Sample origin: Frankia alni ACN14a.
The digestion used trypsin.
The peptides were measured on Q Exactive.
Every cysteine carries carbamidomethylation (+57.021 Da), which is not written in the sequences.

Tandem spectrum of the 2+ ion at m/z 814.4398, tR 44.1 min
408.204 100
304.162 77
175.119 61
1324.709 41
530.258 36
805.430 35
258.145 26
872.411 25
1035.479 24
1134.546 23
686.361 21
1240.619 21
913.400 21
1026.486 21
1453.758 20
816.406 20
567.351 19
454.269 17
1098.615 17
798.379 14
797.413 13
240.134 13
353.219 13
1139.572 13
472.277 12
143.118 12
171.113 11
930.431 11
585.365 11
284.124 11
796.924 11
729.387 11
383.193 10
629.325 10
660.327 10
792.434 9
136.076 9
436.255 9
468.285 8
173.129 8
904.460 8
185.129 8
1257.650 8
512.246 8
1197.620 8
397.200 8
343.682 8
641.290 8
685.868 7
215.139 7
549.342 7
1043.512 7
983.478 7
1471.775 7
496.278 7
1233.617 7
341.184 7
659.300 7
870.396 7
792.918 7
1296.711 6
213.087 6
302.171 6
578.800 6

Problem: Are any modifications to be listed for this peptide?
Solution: None.

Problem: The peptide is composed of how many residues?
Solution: Length: 14 residues.

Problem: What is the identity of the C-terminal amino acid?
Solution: Arginine (R)

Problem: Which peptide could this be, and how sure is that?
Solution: GLSITLIDERPEER
Probability correct: 99%

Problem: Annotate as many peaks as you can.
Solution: {"a2": 143.118, "b2": 171.113, "y1": 175.119, "int IT": 215.139, "b3-H2O": 240.134, "b3": 258.145, "int SIT": 302.171, "y2": 304.162, "b4-H2O": 353.219, "b5-H2O": 454.269, "b5": 472.277, "y4-H2O": 512.246, "y4": 530.258, "b6-H2O": 567.351, "y9 2+": 578.800, "b6": 585.365, "y10 2+": 629.325, "y11 2+": 685.868, "y5": 686.361, "y12 2+": 729.387, "y6-NH3": 798.379, "prec-H2O 2+": 805.430, "y7-NH3": 913.400, "y7": 930.431, "y8-NH3": 1026.486, "y8": 1043.512, "b10": 1098.615, "y9-NH3": 1139.572, "y10-NH3": 1240.619, "y10": 1257.650, "a12": 1296.711, "b12": 1324.709, "b13": 1453.758}
Probably co-isolated: LPDAVVYPDGEEAVR (2+), giving b5 496.278, y8 872.411, y9 1035.479, y10 1134.546, y11 1233.617